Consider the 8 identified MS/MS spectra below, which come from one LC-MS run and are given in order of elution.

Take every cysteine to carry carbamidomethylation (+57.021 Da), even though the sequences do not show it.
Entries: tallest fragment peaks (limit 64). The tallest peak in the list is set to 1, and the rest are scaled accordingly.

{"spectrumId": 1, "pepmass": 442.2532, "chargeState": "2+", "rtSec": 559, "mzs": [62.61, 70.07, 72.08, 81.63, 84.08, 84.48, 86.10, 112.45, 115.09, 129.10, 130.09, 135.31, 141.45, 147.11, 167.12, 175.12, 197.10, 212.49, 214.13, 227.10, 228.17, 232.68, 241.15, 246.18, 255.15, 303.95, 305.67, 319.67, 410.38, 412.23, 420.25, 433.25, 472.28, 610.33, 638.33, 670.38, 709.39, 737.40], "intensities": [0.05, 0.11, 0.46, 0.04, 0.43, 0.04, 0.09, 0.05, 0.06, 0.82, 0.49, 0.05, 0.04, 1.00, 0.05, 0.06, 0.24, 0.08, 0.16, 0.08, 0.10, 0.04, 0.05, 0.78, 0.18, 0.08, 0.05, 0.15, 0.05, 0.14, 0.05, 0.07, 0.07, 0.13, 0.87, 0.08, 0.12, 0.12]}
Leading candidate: GRPTPEVK
Confidence: 99%
Molecular formula: C38H66N12O12
Bond coverage: 5 of 7
Assigned peaks: 147.11 is y1 | 638.33 is b6 | 129.10 is y1-18 | 246.18 is y2 | 130.09 is y1-17 | 72.08 is immonium V | 84.08 is immonium K-17 | 197.10 is b2-17 | 255.15 is b5(2+) | 214.13 is b2 | 319.67 is b6(2+) | 412.23 is b4 | 610.33 is a6 | 737.40 is b7 | 70.07 is immonium P | 228.17 is y2-18 | 227.10 is internal-PE | 670.38 is y6 | 472.28 is y4 | 433.25 is precursor-18(2+)

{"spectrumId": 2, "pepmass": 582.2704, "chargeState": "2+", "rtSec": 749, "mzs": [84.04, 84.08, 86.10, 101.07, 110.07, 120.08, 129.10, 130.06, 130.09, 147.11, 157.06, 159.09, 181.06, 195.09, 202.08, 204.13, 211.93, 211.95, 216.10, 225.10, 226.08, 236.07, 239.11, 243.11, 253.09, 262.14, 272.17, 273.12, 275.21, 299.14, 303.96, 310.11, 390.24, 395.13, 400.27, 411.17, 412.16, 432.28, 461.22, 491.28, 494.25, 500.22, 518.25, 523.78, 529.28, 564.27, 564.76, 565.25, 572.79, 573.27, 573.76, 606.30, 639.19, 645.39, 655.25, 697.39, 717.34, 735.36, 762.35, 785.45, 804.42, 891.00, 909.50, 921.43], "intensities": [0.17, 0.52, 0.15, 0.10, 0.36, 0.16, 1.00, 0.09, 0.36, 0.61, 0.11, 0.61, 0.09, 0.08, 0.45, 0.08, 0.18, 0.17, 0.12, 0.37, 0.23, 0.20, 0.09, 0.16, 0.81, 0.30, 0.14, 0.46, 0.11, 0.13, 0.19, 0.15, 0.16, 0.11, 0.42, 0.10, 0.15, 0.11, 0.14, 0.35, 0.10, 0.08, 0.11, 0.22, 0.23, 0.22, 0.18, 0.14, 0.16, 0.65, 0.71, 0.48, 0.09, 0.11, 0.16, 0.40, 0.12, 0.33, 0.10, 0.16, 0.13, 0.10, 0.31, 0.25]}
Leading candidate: QNWEDTKDK
Confidence: 99%
Molecular formula: C49H74N14O19
Bond coverage: 8 of 8
Assigned peaks: 129.10 is y1-18 | 573.76 is precursor-17(2+) | 573.27 is precursor-18(2+) | 159.09 is immonium W | 147.11 is y1 | 84.08 is immonium K-17 | 606.30 is y5 | 225.10 is b2-18 | 130.09 is y1-17 | 491.28 is y4 | 735.36 is y6 | 262.14 is y2 | 921.43 is y7 | 226.08 is b2-17 | 84.04 is immonium E-18 | 243.11 is b2 | 655.25 is b5-18 | 390.24 is y3 | 412.16 is b3-17 | 461.22 is y7(2+) | 717.34 is y6-18 | 518.25 is y8(2+) | 101.07 is a1

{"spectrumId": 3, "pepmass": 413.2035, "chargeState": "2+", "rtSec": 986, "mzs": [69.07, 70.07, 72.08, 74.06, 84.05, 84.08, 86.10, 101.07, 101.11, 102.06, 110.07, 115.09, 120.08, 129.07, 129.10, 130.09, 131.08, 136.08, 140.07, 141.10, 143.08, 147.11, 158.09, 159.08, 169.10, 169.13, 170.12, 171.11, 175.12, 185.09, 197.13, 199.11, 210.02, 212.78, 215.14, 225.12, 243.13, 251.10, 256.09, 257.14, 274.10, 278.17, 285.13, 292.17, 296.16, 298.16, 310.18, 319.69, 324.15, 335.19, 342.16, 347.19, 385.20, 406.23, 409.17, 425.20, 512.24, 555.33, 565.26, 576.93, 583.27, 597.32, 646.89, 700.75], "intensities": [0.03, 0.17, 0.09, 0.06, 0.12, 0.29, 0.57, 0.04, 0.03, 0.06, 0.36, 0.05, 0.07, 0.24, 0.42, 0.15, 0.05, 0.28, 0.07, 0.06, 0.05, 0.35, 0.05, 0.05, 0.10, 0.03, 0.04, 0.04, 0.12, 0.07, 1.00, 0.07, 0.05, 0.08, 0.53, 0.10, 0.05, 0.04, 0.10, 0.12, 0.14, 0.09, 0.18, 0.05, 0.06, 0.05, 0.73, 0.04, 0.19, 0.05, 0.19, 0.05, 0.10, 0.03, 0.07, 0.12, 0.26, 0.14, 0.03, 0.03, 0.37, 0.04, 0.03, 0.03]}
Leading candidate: EIASDYK
Confidence: 99%
Molecular formula: C36H56N8O14
Bond coverage: 5 of 6
Assigned peaks: 310.18 is y2 | 86.10 is immonium L/I | 215.14 is a2 | 129.10 is y1-18 | 583.27 is y5 | 147.11 is y1 | 84.08 is immonium K-17 | 136.08 is immonium Y | 512.24 is y4 | 130.09 is y1-17 | 274.10 is internal-ASD | 425.20 is y3 | 84.05 is immonium E-18 | 256.09 is internal-ASD-18 | 225.12 is b2-18 | 102.06 is a1 | 296.16 is b3-18 | 243.13 is b2 | 292.17 is y2-18 | 565.26 is y5-18 | 101.11 is immonium K

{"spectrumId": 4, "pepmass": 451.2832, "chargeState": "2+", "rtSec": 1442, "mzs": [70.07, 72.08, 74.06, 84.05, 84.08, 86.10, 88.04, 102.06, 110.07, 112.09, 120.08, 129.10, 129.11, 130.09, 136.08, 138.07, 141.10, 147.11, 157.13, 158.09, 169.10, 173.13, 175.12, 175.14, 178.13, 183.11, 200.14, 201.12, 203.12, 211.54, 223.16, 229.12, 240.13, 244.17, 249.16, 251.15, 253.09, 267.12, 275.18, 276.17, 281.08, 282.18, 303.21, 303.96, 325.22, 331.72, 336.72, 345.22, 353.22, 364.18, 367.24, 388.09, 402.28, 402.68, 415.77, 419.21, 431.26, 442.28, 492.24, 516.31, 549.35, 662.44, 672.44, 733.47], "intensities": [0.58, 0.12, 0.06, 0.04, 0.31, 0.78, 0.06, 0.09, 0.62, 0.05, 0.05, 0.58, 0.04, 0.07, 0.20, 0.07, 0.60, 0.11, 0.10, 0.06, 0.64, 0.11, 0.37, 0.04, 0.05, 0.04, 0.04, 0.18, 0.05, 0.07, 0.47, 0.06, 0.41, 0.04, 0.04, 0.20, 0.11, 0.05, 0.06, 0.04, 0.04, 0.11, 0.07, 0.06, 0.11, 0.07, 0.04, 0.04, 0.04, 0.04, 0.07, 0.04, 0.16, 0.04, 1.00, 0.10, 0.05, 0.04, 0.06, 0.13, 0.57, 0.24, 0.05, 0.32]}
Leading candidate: APAIFVKR
Confidence: 99%
Molecular formula: C43H72N12O9
Bond coverage: 7 of 7
Assigned peaks: 415.77 is y7(2+) | 86.10 is immonium L/I | 169.10 is b2 | 141.10 is a2 | 70.07 is immonium P | 549.35 is y4 | 240.13 is b3 | 175.12 is y1 | 733.47 is y6 | 84.08 is immonium K-17 | 662.44 is y5 | 402.28 is y3 | 72.08 is immonium V | 325.22 is a4 | 282.18 is internal-PAI | 367.24 is y6(2+) | 303.21 is y2 | 331.72 is y5(2+) | 158.09 is y1-17 | 275.18 is y4(2+) | 431.26 is internal-AIFV | 120.08 is immonium F | 112.09 is immonium R-17 | 353.22 is b4 | 442.28 is precursor-18(2+) | 129.11 is immonium R

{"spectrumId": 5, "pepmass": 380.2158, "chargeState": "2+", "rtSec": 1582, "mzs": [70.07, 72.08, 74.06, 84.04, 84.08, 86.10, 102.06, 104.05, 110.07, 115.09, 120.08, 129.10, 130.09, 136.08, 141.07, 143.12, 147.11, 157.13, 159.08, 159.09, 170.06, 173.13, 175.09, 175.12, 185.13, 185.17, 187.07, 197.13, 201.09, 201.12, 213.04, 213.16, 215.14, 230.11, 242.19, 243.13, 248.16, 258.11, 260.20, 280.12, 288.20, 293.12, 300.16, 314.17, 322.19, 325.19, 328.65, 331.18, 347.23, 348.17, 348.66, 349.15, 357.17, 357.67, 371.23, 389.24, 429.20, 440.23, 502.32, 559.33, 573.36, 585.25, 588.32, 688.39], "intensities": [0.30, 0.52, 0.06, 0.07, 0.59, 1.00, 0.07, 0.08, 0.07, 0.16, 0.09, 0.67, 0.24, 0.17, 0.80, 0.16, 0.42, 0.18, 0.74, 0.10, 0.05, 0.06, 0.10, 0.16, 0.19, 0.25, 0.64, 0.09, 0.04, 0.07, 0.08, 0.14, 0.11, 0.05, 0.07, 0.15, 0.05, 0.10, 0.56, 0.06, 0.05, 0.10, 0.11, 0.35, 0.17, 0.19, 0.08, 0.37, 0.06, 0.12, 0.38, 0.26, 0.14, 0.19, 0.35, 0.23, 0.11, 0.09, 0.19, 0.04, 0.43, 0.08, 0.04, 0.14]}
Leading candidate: ADAIEIK
Confidence: 99%
Molecular formula: C33H58N8O12
Bond coverage: 6 of 6
Assigned peaks: 86.10 is immonium L/I | 159.08 is a2 | 129.10 is y1-18 | 187.07 is b2 | 84.08 is immonium K-17 | 260.20 is y2 | 573.36 is y5 | 147.11 is y1 | 371.23 is y3-18 | 314.17 is internal-AIE | 130.09 is y1-17 | 389.24 is y3 | 502.32 is y4 | 688.39 is y6 | 429.20 is internal-DAIE | 300.16 is internal-DAI | 258.11 is b3 | 242.19 is y2-18 | 84.04 is immonium E-18 | 102.06 is immonium E | 230.11 is a3

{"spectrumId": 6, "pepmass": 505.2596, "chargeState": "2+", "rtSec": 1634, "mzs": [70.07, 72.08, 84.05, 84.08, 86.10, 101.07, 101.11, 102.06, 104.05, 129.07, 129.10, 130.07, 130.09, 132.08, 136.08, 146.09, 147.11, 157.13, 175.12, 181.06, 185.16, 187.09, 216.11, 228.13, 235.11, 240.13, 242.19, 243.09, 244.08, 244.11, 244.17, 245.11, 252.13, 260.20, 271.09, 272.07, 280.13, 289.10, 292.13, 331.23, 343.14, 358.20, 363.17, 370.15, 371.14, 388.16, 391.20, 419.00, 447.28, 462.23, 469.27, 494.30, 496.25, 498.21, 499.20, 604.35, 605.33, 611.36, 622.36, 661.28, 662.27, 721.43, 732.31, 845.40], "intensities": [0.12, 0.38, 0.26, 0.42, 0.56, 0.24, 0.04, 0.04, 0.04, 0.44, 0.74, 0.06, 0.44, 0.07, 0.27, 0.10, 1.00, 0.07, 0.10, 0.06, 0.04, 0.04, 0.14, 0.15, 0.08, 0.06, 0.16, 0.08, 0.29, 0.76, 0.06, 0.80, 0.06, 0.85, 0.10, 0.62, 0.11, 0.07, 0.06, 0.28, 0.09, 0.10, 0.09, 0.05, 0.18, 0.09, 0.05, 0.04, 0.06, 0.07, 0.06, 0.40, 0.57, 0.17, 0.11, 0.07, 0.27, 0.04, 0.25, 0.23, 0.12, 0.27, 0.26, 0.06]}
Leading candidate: QCVQYALK
Confidence: 99%
Molecular formula: C44H72N12O13S
Bond coverage: 6 of 7
Assigned peaks: 147.11 is y1 | 260.20 is y2 | 129.10 is y1-18 | 272.07 is b2-17 | 496.25 is precursor-18(2+) | 86.10 is immonium L/I | 130.09 is y1-17 | 84.08 is immonium K-17 | 494.30 is y4 | 72.08 is immonium V | 331.23 is y3 | 136.08 is immonium Y | 605.33 is y5-17 | 721.43 is y6 | 732.31 is b6-18 | 84.05 is immonium Q-17 | 622.36 is y5 | 101.07 is a1 | 661.28 is b5-18 | 371.14 is b3-17 | 498.21 is b4-18 | 242.19 is y2-18 | 228.13 is internal-VQ | 499.20 is b4-17 | 271.09 is b2-18 | 363.17 is internal-QYA | 388.16 is b3 | 235.11 is internal-YA | 289.10 is b2 | 462.23 is internal-VQYA | 292.13 is internal-QY | 845.40 is b7-18 | 391.20 is internal-VQY | 370.15 is b3-18 | 101.11 is immonium K

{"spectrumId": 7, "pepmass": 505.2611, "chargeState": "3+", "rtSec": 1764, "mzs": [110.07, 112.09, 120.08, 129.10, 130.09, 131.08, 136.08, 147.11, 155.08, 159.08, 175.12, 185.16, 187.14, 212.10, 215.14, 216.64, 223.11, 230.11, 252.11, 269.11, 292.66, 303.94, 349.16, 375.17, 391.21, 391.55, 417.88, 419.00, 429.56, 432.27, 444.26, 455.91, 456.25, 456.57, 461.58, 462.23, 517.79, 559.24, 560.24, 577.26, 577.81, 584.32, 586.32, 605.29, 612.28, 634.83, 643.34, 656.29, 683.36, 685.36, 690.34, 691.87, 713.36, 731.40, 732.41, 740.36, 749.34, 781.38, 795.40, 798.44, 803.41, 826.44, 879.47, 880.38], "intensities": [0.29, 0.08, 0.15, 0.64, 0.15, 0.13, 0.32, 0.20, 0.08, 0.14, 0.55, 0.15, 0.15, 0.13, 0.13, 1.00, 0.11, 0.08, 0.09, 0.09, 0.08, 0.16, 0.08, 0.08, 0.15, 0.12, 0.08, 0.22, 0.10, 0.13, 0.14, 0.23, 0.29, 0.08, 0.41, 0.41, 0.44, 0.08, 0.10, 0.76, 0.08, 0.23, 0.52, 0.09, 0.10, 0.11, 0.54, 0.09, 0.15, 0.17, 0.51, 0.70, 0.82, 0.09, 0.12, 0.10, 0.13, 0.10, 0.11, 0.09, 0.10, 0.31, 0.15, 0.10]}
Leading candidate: MPNHFLQVDTRR
Confidence: 99%
Molecular formula: C65H104N22O18S
Bond coverage: 7 of 11
Assigned peaks: 216.64 is y3(2+) | 691.87 is y11(2+) | 175.12 is y1 | 643.34 is y10(2+) | 586.32 is y9(2+) | 517.79 is y8(2+) | 461.58 is y11(3+) | 110.07 is immonium H | 456.25 is internal-LQVD | 683.36 is y11-17(2+) | 120.08 is immonium F | 444.26 is y7(2+) | 432.27 is y3 | 634.83 is y10-17(2+) | 112.09 is immonium R-17 | 577.81 is y9-17(2+) | 349.16 is internal-PNH

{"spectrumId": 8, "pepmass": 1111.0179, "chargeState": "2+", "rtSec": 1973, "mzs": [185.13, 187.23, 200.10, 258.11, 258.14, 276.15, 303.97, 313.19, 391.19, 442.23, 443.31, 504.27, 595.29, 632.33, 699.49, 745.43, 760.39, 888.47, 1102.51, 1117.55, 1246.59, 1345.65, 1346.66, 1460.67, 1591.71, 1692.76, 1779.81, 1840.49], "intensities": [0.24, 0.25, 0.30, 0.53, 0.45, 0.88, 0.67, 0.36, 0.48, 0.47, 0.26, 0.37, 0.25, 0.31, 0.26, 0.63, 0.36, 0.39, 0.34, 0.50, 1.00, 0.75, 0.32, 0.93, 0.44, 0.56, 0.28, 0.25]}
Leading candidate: LAQESTMDVENDKQQLDEK
Confidence: 99%
Molecular formula: C90H149N25O38S
Bond coverage: 15 of 18
Assigned peaks: 1246.59 is y10 | 1460.67 is y12 | 276.15 is y2 | 1345.65 is y11 | 1692.76 is y14 | 258.11 is internal-QE | 1117.55 is y9 | 391.19 is y3 | 442.23 is b4 | 258.14 is y2-18 | 1591.71 is y13 | 888.47 is y7 | 504.27 is y4 | 760.39 is y6 | 313.19 is b3 | 1102.51 is precursor-17(2+) | 632.33 is y5 | 200.10 is internal-AQ | 1779.81 is y15 | 185.13 is b2

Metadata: organism=Mus musculus. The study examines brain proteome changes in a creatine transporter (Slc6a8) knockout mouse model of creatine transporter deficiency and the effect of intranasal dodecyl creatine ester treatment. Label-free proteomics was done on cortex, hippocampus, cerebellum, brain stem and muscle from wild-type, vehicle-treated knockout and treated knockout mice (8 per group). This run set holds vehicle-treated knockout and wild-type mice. For digestion, trypsin was used. Peptides were fragmented with HCD and the spectra were recorded on Q Exactive HF.